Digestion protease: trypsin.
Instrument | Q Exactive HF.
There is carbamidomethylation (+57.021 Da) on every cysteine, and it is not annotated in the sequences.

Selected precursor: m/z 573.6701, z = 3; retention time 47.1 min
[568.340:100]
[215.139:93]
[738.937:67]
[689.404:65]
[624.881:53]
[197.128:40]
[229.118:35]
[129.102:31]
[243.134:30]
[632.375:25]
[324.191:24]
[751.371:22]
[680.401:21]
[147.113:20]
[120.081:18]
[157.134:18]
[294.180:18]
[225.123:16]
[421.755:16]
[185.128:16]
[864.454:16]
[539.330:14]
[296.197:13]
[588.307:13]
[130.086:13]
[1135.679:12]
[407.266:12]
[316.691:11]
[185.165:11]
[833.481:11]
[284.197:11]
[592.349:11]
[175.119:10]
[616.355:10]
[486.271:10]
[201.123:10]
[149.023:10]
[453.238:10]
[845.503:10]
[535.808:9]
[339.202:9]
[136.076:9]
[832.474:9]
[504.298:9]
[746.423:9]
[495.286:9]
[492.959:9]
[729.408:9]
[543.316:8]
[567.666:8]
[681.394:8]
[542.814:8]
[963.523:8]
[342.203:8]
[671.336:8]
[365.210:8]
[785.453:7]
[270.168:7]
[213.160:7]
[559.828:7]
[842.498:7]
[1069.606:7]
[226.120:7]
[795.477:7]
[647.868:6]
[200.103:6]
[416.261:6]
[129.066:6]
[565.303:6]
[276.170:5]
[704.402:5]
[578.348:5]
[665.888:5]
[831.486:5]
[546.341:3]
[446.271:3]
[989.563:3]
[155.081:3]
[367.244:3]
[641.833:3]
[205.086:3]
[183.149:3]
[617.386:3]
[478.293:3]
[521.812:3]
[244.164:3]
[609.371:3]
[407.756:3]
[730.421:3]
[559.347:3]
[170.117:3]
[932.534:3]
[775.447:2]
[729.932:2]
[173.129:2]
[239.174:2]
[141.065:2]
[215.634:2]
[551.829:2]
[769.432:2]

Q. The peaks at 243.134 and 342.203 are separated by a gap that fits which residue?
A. Peak-to-peak difference 99.069; matches valine (V), residue mass 99.068.

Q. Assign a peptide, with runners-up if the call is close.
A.
#1 ELVELPLRHPQLFK - 99%

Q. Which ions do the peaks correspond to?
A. 147.113 y_1, 294.180 y_2, 407.266 y_3, 632.375 y_5, 316.691 y_5++, 769.432 y_6, 1135.679 y_9, 568.340 y_9++, 624.881 y_10++, 689.404 y_11++, 738.937 y_12++, 492.959 y_12+++, 795.477 y_13++, 243.134 b_2, 342.203 b_3, 129.102 y_1-H2O, 130.086 y_1-NH3, 276.170 y_2-H2O, 559.828 y_9-NH3++, 680.401 y_11-H2O++, 729.932 y_12-H2O++, 730.421 y_12-NH3++, 225.123 b_2-H2O, 324.191 b_3-H2O, 453.238 b_4-H2O, 1069.606 b_9-H2O, 535.808 b_9-NH3++, 647.868 b_11-H2O++, 704.402 b_12-H2O++, 215.139 a_2, 567.666 parent-H2O+++, 185.165 internal LV-CO, 201.123 internal VE-CO, 213.160 internal LV, 226.120 internal PQ, 229.118 internal VE, 339.202 internal PQL, 367.244 internal PLR, 486.271 internal PQLF, 120.081 imm F